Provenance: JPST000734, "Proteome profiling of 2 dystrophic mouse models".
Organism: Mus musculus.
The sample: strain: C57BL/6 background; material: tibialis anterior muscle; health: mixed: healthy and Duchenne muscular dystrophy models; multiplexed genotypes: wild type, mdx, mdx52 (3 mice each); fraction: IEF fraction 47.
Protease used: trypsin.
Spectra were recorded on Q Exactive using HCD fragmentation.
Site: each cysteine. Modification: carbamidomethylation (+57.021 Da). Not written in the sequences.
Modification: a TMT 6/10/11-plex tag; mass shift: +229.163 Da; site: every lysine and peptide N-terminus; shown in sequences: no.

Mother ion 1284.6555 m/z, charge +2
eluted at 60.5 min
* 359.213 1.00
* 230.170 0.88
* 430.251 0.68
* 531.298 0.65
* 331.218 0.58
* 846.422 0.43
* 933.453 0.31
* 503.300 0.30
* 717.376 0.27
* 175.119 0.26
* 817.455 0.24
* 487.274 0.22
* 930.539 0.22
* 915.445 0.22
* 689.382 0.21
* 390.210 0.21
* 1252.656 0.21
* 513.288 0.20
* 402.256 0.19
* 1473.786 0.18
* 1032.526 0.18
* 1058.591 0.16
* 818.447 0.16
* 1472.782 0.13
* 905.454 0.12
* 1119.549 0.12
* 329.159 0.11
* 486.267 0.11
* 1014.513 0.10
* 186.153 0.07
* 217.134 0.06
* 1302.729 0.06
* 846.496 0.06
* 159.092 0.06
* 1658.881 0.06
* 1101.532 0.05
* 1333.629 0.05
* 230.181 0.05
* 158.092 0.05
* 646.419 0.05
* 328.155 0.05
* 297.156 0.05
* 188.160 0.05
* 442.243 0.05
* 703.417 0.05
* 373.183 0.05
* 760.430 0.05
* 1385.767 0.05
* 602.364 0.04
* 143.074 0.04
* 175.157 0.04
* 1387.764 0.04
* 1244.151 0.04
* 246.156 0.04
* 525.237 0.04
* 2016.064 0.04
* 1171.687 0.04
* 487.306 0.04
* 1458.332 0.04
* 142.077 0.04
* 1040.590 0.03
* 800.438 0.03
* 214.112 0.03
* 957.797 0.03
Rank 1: EATWESVSM(ox)MLQLGGTVIGSAR
Confidence: highly likely
Lower-ranked matches: EATWESVSMM(ox)LQLGGTVIGSAR, less likely
Localization is not certain.
Share of listed intensity explained: 87%
Bond coverage: 20 of 21
Protein: ATP-dependent 6-phosphofructokinase, muscle type (Pfkm, P47857)
Position in protein: 67-88
Taxon: Mus musculus
Precursor neutral mass: 2567.296 Da
Marked peaks under the best match: y1 +R 175.119 | y2 +A 246.156 | y4 +GS 390.210 | y5 +I 503.300 | y6 +V 602.364 | y7 +T 703.417 | y8 +G 760.430 | y9 +G 817.455 | y10 +L 930.539 | y11 +Q 1058.591 | y12 +L 1171.687 | y13 +M 1302.729 | y16^2 +VSM(ox) 818.447 | b1 +E 359.213 | b2 +A 430.251 | b3 +T 531.298 | b4 +W 717.376 | b5 +E 846.422 | b6 +S 933.453 | b7 +V 1032.526 | b8 +S 1119.549 | y1-NH3 158.092 | y4-NH3 373.183 | y5-NH3 486.267 | y9-NH3 800.438 | y11-H2O 1040.590 | y14-CH4SO 1385.767 | y15-CH4SO 1472.782 | b3-H2O 513.288 | b6-H2O 915.445 | b7-H2O 1014.513 | b8-H2O 1101.532 | b10-CH4SO 1333.629 | a1 331.218 | a2 402.256 | a4 689.382 | a6 905.454 | parent-CH4SO^2 1252.656 | imm. W 159.092 | intact tag 230.170 | y15-CH4SO+i 1473.786